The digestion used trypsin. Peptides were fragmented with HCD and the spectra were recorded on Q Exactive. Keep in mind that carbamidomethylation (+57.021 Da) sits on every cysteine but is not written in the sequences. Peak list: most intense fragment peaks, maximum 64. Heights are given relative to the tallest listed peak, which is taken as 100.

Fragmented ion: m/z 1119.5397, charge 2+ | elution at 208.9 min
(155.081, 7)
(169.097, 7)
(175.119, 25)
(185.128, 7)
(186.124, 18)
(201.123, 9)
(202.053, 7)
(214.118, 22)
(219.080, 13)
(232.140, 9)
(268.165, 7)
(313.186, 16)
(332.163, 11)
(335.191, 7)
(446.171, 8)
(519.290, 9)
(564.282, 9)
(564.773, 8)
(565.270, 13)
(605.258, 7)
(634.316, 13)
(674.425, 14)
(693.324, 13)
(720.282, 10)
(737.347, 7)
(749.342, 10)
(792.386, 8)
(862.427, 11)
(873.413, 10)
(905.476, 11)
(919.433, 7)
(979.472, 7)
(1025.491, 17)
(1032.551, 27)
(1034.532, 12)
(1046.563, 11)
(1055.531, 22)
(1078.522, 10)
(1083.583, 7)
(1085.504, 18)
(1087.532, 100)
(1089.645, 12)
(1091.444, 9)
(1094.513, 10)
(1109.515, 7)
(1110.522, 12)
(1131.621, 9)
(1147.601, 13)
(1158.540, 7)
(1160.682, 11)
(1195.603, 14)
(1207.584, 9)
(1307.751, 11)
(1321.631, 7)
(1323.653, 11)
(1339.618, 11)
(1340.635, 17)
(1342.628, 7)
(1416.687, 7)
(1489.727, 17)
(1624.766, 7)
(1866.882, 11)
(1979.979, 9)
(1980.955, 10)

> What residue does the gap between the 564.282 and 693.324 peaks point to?
The match is glutamate (E): gap 129.042, residue mass 129.043.

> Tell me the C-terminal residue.
R, arginine.

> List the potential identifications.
{"KDM(+15.99)VDDEEILELVELEM(+15.99)R": "fairly high"}

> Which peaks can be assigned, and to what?
175.119 → y_1
564.282 → y_4
605.258 → b_5
693.324 → y_5
720.282 → b_6
792.386 → y_6
905.476 → y_7
1034.532 → y_8
1087.532 → parent-CH4SO²⁺
1091.444 → b_9
1110.522 → parent-H2O²⁺
1147.601 → y_9

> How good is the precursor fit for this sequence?
The theoretical value, m/z 1119.5294, yields a relative error of +9.2 ppm.

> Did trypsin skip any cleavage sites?
1: after K1.

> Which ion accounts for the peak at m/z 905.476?
Ion: y_7. m/z: 905.476. Corresponds to the last 7 residues (LVELEMR), charge 1+.

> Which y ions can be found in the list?
y1, y4, y5, y6, y7, y8 and y9.